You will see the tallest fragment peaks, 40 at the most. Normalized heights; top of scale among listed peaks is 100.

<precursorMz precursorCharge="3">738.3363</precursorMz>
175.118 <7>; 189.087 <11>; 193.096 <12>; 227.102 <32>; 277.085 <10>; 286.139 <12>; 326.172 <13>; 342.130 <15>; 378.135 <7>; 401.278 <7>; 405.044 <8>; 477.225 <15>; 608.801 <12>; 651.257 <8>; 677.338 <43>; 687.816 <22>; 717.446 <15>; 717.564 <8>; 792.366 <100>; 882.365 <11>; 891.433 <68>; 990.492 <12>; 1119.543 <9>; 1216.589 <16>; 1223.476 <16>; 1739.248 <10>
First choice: GYM(ox)ETGQVDPEVVN(deam)SIAC(cam)AR
Confidence: 90%
Theoretical neutral mass: 2211.9776 Da
Precursor mass error: +4.3 ppm
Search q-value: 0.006
From protein: Probable GH family 25 lysozyme 4 (DDB_G0293492, Q54BQ8)
Taxon: Dictyostelium discoideum
Precursor neutral mass: 2211.987 Da
Marked peaks:
| m/z | ion |
|---|---|
| 175.118 | y1 |
| 477.225 | y4 |
| 677.338 | y6 |
| 792.366 | y7 |
| 891.433 | y8 |
| 990.492 | y9 |
| 1119.543 | y10 |
| 1216.589 | y11 |
| 608.801 | y11^2 |
| 882.365 | b8 |
| 1223.476 | b11 |
| 193.096 | a2 |
| 227.102 | int PE |
| 277.085 | int M(ox)E |
| 326.172 | int PEV |
| 342.130 | int DPE |
| 378.135 | int M(ox)ET |

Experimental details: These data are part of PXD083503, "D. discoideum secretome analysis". The sample analysed here came from Dictyostelium discoideum. The sample: material: culture supernatant (secretome); treatment: starvation; time: 6 h; medium: phosphate buffer-sorbitol with 100 µM CaCl2. The proteins underwent trypsin digestion. Mass spectrometer: Q Exactive.